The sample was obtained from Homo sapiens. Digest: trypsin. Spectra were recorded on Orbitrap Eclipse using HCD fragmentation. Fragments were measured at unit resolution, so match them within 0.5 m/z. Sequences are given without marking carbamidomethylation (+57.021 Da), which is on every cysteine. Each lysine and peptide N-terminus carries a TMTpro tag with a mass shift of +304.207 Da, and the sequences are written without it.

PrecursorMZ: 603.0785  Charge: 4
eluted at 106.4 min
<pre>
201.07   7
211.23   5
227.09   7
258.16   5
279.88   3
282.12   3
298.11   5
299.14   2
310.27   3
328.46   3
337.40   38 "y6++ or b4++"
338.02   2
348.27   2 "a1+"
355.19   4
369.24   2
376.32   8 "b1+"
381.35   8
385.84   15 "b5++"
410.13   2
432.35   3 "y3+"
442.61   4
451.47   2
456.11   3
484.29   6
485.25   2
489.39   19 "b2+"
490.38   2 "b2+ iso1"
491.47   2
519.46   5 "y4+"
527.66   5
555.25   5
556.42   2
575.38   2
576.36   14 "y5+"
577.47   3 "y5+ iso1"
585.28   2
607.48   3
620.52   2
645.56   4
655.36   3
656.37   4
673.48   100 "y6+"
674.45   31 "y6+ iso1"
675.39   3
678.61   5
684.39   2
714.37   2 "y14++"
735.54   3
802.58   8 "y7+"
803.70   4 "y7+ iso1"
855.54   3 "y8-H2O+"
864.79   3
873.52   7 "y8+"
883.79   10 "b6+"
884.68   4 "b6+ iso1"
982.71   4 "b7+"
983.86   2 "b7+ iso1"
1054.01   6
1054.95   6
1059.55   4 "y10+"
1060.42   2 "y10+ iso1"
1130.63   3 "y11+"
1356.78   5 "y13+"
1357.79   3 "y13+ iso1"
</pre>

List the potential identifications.
ALLAPLVAPEAGEAEPGSQER - 99%

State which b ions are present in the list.
b1, b2, b5, b6 and b7.